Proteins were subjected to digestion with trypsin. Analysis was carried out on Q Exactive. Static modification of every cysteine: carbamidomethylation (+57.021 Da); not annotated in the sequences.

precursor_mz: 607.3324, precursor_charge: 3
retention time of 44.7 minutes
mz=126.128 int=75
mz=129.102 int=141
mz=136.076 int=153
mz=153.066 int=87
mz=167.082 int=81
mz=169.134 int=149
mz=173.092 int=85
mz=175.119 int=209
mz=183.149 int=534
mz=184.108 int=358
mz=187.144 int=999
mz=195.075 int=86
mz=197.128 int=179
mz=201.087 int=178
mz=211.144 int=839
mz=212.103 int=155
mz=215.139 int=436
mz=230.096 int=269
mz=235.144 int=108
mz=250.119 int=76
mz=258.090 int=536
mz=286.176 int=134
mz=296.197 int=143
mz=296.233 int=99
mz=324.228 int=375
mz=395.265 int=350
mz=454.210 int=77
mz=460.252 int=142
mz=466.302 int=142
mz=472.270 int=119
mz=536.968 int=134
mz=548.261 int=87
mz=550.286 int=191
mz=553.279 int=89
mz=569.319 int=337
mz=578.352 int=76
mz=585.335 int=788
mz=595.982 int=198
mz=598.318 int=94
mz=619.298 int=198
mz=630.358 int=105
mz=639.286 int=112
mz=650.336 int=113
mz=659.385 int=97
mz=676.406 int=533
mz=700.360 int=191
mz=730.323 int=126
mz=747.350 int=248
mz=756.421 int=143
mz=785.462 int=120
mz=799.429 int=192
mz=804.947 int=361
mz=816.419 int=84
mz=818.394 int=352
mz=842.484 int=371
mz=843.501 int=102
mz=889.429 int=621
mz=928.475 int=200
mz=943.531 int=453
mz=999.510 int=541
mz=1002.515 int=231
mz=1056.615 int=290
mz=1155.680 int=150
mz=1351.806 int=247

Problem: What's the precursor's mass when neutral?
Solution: 1818.975 Da, found by subtracting 1.00728 from the m/z and multiplying the difference by 3.

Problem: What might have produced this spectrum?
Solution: NPPCPVVLTGSQRPLGK
Posterior probability: 99%

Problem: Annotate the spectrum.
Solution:
* 676.406 = y13²⁺
* 943.531 = y9
* 842.484 = y8
* 804.947 = y15²⁺
* 184.108 = a2
* 569.319 = y16³⁺
* 1056.615 = y10
* 747.350 = b7-NH3
* 1351.806 = y13
* 212.103 = b2
* 1155.680 = y11
* 296.197 = internal PVV
* 756.421 = y14²⁺
* 129.102 = y1-H2O
* 536.968 = y15³⁺
* 785.462 = y7
* 472.270 = y9²⁺
* 650.336 = internal PPCPVV
* 553.279 = internal PCPVV
* 195.075 = b2-NH3
* 454.210 = internal PCPV
Likely also present: TLAEVDPEIAR (2+, m/z 607.33): y1 175.119, b2 215.139, b3 286.176, y5 585.335, y6 700.360, y7 799.429, y8 928.475, y9 999.510